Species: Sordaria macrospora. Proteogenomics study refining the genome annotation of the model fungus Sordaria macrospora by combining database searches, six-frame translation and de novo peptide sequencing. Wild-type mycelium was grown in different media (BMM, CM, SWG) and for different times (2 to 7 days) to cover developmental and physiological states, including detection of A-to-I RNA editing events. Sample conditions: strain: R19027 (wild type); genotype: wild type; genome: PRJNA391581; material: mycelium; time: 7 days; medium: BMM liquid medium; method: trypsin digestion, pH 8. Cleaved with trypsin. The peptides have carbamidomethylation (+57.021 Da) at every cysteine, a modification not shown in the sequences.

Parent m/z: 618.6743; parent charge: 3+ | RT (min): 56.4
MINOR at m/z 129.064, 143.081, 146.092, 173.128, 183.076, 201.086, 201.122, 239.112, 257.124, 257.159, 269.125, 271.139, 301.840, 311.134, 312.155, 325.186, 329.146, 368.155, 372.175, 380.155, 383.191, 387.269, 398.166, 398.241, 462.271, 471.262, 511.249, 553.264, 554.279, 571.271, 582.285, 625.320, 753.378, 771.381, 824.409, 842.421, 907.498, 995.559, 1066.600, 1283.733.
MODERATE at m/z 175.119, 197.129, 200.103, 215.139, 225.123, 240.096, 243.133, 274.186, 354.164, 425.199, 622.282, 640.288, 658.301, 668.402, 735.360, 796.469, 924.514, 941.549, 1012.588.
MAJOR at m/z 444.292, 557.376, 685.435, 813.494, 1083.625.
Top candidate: EIEAQSIAAQQQIGLVR, probability 99%
Mods: none; Mass error: +0.2 ppm; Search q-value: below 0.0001; Protein: Prefoldin subunit 1 (SMACR_00480, A0A8S8ZX62); Precursor neutral mass: 1853.001 Da; Order not shown by the fragments: E1-I2, A4-Q5
Peak identities: 143.081 = internal AA; 173.128 = internal SI-CO; 175.119 = y1; 183.076 = internal EA-H2O; 200.103 = internal AQ; 201.086 = internal EA; 201.122 = internal SI; 215.139 = a2; 225.123 = b2-H2O; 243.133 = b2; 257.124 = internal QQ; 257.159 = y2-NH3; 271.139 = internal AAQ; 274.186 = y2; 311.134 = internal EAQ-H2O; 329.146 = internal EAQ; 354.164 = b3-H2O; 372.175 = b3; 387.269 = y3; 425.199 = b4-H2O; 444.292 = y4; 553.264 = b5-H2O; 557.376 = y5; 571.271 = b5; 640.288 = b6-H2O; 658.301 = b6; 668.402 = y6-NH3; 685.435 = y6; 753.378 = b7-H2O; 771.381 = b7; 796.469 = y7-NH3; 813.494 = y7; 824.409 = b8-H2O; 842.421 = b8; 941.549 = y8; 995.559 = y9-NH3; 1012.588 = y9; 1066.600 = y10-NH3; 1083.625 = y10; 1283.733 = y12